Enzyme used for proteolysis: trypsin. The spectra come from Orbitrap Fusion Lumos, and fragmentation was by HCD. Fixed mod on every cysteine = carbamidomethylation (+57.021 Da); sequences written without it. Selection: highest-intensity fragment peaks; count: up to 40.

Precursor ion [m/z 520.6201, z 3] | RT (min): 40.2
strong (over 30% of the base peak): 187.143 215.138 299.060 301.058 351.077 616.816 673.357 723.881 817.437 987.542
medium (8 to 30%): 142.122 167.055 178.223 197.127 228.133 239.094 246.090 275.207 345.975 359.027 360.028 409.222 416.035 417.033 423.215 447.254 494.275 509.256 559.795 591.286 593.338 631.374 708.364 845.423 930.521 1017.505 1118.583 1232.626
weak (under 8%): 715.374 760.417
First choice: ITLNMGLGEAIGDKK 99%
Modified residues: none; Chemical formula: C67H118N18O22S; Precursor mass error: -0.3 ppm; Share of listed intensity explained: 58%; Backbone bonds with an ion: 11 of 14
Explained peaks: 187.143: a2, 197.127: b2-H2O, 215.138: b2, 228.133: LN internal, 246.090: NM internal, 275.207: y2, 409.222: y8++, 447.254: y4, 494.275: y10++, 559.795: y11++, 616.816: y12++, 631.374: y6, 673.357: y13++, 715.374: y14-NH3++, 723.881: y14++, 760.417: y7, 817.437: y8, 930.521: y9, 987.542: y10, 1118.583: y11, 1232.626: y12